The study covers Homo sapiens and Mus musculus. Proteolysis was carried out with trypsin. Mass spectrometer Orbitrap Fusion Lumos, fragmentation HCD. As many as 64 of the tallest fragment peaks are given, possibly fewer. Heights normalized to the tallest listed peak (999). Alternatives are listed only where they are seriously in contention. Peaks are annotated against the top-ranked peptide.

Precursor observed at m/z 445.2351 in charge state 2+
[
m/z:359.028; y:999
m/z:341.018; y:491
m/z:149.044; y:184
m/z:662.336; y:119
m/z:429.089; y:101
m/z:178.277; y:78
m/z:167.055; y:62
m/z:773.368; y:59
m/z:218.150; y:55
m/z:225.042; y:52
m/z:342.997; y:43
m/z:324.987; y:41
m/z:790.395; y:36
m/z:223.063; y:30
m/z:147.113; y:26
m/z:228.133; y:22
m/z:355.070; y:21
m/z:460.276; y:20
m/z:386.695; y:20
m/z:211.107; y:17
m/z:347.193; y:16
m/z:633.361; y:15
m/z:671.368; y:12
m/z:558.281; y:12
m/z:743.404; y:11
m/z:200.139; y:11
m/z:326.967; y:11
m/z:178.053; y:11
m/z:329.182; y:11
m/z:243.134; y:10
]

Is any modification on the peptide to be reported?
None.

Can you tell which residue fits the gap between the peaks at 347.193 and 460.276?
Gap 113.083: leucine or isoleucine (L/I), residue mass 113.084.

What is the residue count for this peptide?
8 residues in total.

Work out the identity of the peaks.
* 147.113 = y_1 +K
* 218.150 = y_2 +A
* 347.193 = y_3 +E
* 460.276 = y_4 +L
* 662.336 = y_6 +SD
* 790.395 = y_7 +Q
* 228.133 = b_2 +VQ
* 329.182 = y_3-H2O
* 558.281 = y_5-NH3
* 773.368 = y_7-NH3
* 386.695 = y_7-H2O 2+
* 211.107 = b_2-NH3
* 200.139 = a_2

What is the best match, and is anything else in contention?
1) VQSDLEAK | almost certain

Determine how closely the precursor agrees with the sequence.
Expected m/z 445.2349; deviation +0.4 ppm.

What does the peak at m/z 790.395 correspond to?
Peak m/z 790.395 -> y_7: the last 7 residues (QSDLEAK), charge 1+.